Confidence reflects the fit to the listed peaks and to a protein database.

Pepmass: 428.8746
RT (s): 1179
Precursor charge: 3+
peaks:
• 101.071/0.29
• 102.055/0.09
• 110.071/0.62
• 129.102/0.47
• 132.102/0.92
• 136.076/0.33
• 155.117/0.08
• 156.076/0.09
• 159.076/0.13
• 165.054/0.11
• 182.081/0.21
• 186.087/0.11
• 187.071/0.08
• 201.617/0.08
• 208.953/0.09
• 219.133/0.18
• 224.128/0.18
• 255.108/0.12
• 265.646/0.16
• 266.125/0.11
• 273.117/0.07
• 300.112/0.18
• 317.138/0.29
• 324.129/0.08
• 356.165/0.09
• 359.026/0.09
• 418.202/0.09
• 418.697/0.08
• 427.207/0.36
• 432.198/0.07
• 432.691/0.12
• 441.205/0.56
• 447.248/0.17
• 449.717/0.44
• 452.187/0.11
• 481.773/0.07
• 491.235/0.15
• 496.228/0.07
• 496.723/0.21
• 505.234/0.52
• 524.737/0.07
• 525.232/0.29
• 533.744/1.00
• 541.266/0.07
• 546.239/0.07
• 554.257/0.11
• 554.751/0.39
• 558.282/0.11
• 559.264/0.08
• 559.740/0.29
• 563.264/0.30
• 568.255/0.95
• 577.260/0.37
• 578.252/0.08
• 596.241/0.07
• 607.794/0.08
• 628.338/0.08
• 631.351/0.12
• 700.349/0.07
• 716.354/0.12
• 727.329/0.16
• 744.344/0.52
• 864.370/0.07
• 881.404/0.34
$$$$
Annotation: y1 +L 132.102; y2 +S 219.133; y5 +HQG 541.266; y7 +GE 727.329; b2 +C[+57.0215]R 317.138; b4 +LQ 558.282; b6 +GE 744.344; b7 +H 881.404; b7²⁺ 441.205; b8²⁺ +Q 505.234; b9²⁺ +G 533.744; b10²⁺ +S 577.260; b2-NH3 300.112; b7-NH3 864.370; b7-H2O²⁺ 432.198; b7-NH3²⁺ 432.691; b8-H2O²⁺ 496.228; b8-NH3²⁺ 496.723; b9-H2O²⁺ 524.737; b9-NH3²⁺ 525.232; b10-H2O²⁺ 568.255; a6 716.354; internal GE-CO 159.076; internal QG 186.087; internal GE 187.071; internal QGS-H2O 255.108; internal HQ 266.125; internal QGS 273.117; internal GEH 324.129; internal QGEH 452.187; immonium Q 101.071; immonium E 102.055; immonium H 110.071
Assignment: C[+57.0215]RLQGEHQGSL
Confidence in the match: almost certain
Mods: carbamidomethylation on C1; Formula: C51H85N19O18S; Calculated monoisotopic mass: 1283.6041 Da; Error: -1.6 ppm; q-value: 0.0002; Protein: Protein-tyrosine kinase 2-beta (PTK2B, Q14289); Order not fixed by the main ion series: C1-R2, L3-Q4, G5-E6

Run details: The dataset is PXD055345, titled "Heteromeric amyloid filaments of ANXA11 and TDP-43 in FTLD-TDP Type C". Sample species: Homo sapiens. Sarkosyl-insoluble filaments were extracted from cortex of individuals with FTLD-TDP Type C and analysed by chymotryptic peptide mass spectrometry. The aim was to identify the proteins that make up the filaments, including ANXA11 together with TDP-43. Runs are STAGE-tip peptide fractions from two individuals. Sample conditions: material: prefrontal cortex, sarkosyl-insoluble filament extract; clinical group: FTLD-TDP type C; extract: sarkosyl-insoluble, chymotrypsin digest; fraction: 1. Enzyme: chymotrypsin. Spectra were recorded on Q Exactive Plus using HCD fragmentation.